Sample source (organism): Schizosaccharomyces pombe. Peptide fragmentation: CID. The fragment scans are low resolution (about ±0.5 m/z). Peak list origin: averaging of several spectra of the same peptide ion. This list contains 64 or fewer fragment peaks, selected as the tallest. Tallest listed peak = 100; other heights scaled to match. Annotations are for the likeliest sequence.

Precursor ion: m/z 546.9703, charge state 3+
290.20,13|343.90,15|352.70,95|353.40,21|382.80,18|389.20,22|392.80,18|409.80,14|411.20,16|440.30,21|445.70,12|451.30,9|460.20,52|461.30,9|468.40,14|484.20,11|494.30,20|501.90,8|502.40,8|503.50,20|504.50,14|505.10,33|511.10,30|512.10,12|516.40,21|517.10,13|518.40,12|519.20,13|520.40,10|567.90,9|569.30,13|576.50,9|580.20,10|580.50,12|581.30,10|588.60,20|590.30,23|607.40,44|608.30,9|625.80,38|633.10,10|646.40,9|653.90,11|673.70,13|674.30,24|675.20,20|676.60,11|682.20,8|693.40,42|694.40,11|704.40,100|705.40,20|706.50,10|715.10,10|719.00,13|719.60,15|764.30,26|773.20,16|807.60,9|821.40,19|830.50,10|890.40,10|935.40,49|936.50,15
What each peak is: y2+ +DR 290.20 | y3+ +V 389.20 | y4+ +A 460.20 | y5+ +F 607.40 | y6+ +P 704.40 | y6++ 352.70 | y15++ 715.10 | b7+ 580.20 | b8+ +L 693.40 | b9+ +A 764.30 | b9++ 382.80 | b10+ +G 821.40 | b10++ 411.20 | b11+ +N 935.40 | b11++ 468.40 | b12++ +P 517.10 | b14++ +FA 625.80 | b13++ or y5-NH3+ 590.30 | y4+ 13C 461.30 | y5+ 13C 608.30 | b8+ 13C 694.40 | y6+ 13C 705.40 | b11+ 13C 936.50
Peptide candidates:
1. LPLGAGALAGNPFAVDR | near certain
Mods: none
Elemental formula: C74H119N21O21
Monoisotopic mass: 1637.8889 Da
Intensity explained: 53%
Protein: Probable argininosuccinate lyase (argx, P50514)
Stretches of unproven order: L1-P2, L3-A7, D16-R17